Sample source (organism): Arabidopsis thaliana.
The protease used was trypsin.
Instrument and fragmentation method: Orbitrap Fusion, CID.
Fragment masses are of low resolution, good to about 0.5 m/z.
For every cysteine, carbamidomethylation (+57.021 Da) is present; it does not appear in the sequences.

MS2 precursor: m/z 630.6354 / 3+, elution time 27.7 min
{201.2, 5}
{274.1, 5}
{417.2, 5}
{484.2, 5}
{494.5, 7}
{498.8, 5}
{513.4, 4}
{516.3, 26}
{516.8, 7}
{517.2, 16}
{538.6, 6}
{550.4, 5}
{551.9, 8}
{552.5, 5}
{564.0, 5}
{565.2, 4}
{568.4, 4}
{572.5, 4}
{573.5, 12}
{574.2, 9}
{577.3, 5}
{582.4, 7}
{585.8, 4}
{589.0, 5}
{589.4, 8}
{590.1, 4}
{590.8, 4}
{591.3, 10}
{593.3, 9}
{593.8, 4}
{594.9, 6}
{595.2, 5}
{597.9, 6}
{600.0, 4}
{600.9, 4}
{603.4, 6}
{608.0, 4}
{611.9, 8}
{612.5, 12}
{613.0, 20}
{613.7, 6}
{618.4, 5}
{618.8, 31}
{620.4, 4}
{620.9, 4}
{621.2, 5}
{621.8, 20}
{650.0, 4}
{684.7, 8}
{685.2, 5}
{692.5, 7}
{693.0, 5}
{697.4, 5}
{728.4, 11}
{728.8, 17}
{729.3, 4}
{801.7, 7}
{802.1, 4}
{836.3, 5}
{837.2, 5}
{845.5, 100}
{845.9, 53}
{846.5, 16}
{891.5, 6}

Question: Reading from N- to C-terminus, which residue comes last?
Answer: K (lysine).

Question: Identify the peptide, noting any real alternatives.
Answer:
* SISFSSSGRDSSVSSNSAK	confident

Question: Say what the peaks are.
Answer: b4-H2O = 417.2, y6 = 593.3, y12^2 = 597.9, y15^2 = 728.8, y16^2 = 802.1, y17^2 = 845.5

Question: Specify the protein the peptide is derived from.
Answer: Protein FREE1 (FREE1, Q9ASS2), residues 277 to 295; the same sequence is also encoded elsewhere (other genes: 2).

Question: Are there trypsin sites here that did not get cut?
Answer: 1: after R9.